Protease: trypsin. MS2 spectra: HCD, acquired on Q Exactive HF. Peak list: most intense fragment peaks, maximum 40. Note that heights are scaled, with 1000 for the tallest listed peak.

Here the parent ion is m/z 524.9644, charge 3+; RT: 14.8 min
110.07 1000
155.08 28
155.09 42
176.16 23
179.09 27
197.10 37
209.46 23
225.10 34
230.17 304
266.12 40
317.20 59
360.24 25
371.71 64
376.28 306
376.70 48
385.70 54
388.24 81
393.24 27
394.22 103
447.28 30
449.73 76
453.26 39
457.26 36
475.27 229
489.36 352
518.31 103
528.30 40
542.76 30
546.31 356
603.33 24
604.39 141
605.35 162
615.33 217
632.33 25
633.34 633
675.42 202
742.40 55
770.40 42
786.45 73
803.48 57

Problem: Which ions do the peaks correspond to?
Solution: 376.28 (y1 +K(+229.16)), 489.36 (y2 +I), 604.39 (y3 +D), 675.42 (y4 +A), 803.48 (y5 +Q), 317.20 (b1 +(+229.16)-S), 388.24 (b2 +A), 475.27 (b3 +S), 546.31 (b4 +A), 633.34 (b5 +S), 770.40 (b6 +H), 385.70 (b6++), 449.73 (b7++ +Q), 542.76 (b9++ +AD), 786.45 (y5-NH3), 393.24 (y5-H2O++), 457.26 (b3-H2O), 528.30 (b4-H2O), 615.33 (b5-H2O), 376.70 (b6-H2O++), 360.24 (a2), 447.28 (a3), 518.31 (a4), 605.35 (a5), 742.40 (a6), 197.10 (int SH-CO), 225.10 (int SH), 266.12 (int HQ), 110.07 (imm(H)), 230.17 (cleaved tag)

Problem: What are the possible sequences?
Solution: (+229.16)-SASASHQADIK(+229.16)
P(correct): 0.99

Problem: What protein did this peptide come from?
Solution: Delta(14)-sterol reductase LBR (LBR, Q14739), residues 97 to 107.